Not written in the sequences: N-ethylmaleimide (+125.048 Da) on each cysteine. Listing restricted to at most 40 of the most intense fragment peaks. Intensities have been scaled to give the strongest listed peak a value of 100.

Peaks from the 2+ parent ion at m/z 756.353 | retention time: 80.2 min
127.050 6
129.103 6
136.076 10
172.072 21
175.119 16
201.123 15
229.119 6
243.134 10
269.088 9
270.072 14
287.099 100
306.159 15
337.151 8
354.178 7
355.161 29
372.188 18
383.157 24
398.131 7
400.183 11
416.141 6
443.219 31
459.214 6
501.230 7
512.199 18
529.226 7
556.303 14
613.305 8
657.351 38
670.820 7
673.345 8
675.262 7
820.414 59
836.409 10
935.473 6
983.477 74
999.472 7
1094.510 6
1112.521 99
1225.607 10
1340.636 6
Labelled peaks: {"b3": 287.099, "y8": 1112.521, "y7": 983.477, "y6": 820.414, "y5": 657.351, "y3": 443.219, "b4-NH3": 383.157, "b2": 172.072, "b5-NH3": 512.199, "a4": 372.188, "y1": 175.119, "y2": 306.159, "int(DI-CO)": 201.123, "y4": 556.303, "b3-NH3": 270.072, "b4": 400.183, "int(IE)": 243.134, "y9": 1225.607, "immonium Y": 136.076, "b3-H2O": 269.088, "y9^2": 613.305, "b6-NH3": 675.262, "b5": 529.226, "y10^2": 670.820, "a5": 501.230, "y8-H2O": 1094.510, "int(DI)": 229.119, "y10": 1340.636}
Plausible peptides: {"GNDIEYYTIHMR": 0.99}
Mods: none | Formula: C66H98N18O21S | Matched intensity: 86% | Backbone bonds with an ion: 10 of 11 | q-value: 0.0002 | Taxon: Drosophila melanogaster | Order taken from the database: G1-N2

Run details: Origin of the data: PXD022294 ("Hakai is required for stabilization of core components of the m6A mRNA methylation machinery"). The sample was taken from Drosophila melanogaster. Conditions of this sample: strain: S2R+; material: cells; silac mix: Hakai knockdown (heavy) vs lacZ control knockdown (light), forward. Digested with trypsin. Fragment spectra were generated by HCD and measured on Q Exactive Plus.